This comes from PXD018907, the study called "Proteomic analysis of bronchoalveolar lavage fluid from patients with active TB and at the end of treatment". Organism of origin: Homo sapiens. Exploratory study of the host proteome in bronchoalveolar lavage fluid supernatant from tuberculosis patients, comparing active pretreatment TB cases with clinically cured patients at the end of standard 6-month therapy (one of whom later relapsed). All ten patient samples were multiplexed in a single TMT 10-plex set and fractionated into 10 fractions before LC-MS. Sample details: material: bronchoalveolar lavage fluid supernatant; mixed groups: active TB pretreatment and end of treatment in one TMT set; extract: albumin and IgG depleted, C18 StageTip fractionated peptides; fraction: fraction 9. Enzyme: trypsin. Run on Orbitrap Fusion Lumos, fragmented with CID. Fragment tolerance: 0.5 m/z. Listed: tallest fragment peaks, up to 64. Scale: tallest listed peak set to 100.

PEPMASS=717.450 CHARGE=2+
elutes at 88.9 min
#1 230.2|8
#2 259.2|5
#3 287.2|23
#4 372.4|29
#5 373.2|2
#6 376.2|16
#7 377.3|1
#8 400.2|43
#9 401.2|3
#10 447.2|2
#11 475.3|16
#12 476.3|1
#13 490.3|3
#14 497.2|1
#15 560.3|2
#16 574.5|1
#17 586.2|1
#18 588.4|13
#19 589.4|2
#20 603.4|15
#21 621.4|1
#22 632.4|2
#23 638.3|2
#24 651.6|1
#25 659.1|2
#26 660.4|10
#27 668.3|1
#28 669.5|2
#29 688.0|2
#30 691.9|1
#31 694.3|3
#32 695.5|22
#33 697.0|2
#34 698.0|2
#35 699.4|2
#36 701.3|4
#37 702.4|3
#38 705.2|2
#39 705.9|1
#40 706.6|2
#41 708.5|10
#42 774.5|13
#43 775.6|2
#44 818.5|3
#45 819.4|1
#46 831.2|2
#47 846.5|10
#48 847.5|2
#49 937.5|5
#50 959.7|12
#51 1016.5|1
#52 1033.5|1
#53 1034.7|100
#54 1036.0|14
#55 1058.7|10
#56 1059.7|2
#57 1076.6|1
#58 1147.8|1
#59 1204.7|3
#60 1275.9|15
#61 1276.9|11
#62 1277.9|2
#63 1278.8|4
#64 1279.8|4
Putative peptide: [+229.1629]-GIPYWIVK[+229.1629], 99%
PTMs: a TMT 6/10/11-plex tag on the N-terminus and a TMT 6/10/11-plex tag on K8; Chemical formula: C66[13C]8H114N12[15N]2O14; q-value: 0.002; Organism: Homo sapiens; Specificity: one end was not made by the enzyme; Residues whose order the peaks leave open: none
Fragment assignments: 259.2 -> a1, 287.2 -> b1, 372.4 -> a2, 376.2 -> y1, 377.3 -> y1 iso1, 400.2 -> b2, 401.2 -> b2 iso1, 475.3 -> y2, 476.3 -> y2 iso1, 588.4 -> y3, 589.4 -> y3 iso1, 632.4 -> a4, 660.4 -> b4, 708.5 -> p-H2O^2, 774.5 -> y4, 775.6 -> y4 iso1, 818.5 -> a5, 846.5 -> b5, 847.5 -> b5 iso1, 937.5 -> y5, 959.7 -> b6, 1034.7 -> y6, 1058.7 -> b7, 1059.7 -> b7 iso1